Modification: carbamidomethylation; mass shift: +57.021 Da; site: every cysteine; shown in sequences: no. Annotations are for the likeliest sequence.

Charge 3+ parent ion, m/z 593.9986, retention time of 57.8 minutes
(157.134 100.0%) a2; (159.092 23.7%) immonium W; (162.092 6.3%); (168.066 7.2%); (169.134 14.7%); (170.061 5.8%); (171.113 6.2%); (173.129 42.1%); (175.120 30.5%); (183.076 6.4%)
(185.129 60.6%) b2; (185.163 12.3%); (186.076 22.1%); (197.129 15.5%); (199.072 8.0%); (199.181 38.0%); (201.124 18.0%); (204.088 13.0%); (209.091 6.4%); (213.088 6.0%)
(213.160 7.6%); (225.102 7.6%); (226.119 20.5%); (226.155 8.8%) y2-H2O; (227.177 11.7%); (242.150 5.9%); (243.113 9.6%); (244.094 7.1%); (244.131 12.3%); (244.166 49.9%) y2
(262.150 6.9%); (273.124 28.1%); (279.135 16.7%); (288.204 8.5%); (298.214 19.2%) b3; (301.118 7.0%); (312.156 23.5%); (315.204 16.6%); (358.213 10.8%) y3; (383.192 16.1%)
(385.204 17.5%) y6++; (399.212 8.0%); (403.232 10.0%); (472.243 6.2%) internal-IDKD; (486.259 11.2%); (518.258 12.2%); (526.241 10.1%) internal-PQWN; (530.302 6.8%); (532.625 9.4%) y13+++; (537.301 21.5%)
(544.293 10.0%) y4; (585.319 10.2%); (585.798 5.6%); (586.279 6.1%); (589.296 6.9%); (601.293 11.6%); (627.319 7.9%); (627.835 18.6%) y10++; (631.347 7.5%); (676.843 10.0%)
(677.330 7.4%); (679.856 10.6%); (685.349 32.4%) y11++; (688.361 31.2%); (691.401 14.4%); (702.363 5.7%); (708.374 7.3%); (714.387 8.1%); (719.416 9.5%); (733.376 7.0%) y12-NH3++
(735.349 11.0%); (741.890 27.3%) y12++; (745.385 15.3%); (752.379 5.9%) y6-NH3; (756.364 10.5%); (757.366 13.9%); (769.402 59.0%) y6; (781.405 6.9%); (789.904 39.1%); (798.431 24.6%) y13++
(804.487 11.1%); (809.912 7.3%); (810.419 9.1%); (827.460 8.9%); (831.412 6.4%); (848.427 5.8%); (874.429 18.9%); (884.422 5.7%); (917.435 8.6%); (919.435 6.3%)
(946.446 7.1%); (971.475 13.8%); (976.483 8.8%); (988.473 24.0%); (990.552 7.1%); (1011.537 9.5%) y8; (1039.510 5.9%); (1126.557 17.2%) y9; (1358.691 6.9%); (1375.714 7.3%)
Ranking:
* ALLIDKDNKPQWNPK: high
Formula: C81H130N22O23 | Calculated monoisotopic mass: 1778.9679 Da | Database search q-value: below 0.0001 | Protein match: 3-hydroxyisobutyryl-CoA hydrolase, mitochondrial (A0A8R2QV38) | Position in protein: 322-336 | Organism: Bombyx mori | Measured neutral mass: 1778.974 Da

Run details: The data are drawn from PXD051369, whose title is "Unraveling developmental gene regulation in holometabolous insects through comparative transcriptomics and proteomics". The sample material stems from Bombyx mori. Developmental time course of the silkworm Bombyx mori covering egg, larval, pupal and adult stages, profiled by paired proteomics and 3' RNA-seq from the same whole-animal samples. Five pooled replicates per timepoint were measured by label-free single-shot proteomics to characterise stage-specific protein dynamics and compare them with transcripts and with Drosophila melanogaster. Conditions of this sample: material: whole animal; time: pupa, day 3 post-pupation; stage: pupa. Digest: trypsin. Recorded with HCD fragmentation (instrument: Orbitrap Exploris 480).